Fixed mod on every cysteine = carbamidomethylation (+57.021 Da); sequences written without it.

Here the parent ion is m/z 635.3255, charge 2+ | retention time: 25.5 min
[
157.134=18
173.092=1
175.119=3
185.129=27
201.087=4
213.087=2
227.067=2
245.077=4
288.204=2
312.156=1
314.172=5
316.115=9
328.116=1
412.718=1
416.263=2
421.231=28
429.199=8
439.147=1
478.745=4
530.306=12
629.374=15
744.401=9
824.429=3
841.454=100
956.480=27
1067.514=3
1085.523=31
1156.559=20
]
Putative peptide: IAEDPDVNQIR [high]
Modified residues: none
Monoisotopic mass: 1268.6361 Da
Mass error: +0.3 ppm
Matched intensity: 100%
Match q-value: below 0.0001
Neutral mass: 1268.636 Da
Annotation:
[
157.134=18 [a2]
173.092=1 [internal-AE-CO]
175.119=3 [y1]
185.129=27 [b2]
201.087=4 [internal-AE]
213.087=2 [internal-DP]
227.067=2 [internal-ED-H2O]
245.077=4 [internal-ED]
288.204=2 [y2]
312.156=1 [internal-PDV]
314.172=5 [b3]
316.115=9 [internal-AED]
328.116=1 [internal-DPD]
412.718=1 [y7-NH3^2+]
416.263=2 [y3]
421.231=28 [y7^2+]
429.199=8 [b4]
439.147=1 [n/a]
478.745=4 [y8^2+]
530.306=12 [y4]
629.374=15 [y5]
744.401=9 [y6]
824.429=3 [y7-NH3]
841.454=100 [y7]
956.480=27 [y8]
1067.514=3 [y9-H2O]
1085.523=31 [y9]
1156.559=20 [y10]
]

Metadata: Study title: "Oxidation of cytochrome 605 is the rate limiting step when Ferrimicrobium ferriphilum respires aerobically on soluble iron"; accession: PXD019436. Organism: Ferrimicrobium acidiphilum DSM 19497. Recorded for this sample: strain: DSM 19497; material: cells. Digest: trypsin. Instrument: Orbitrap Fusion, HCD.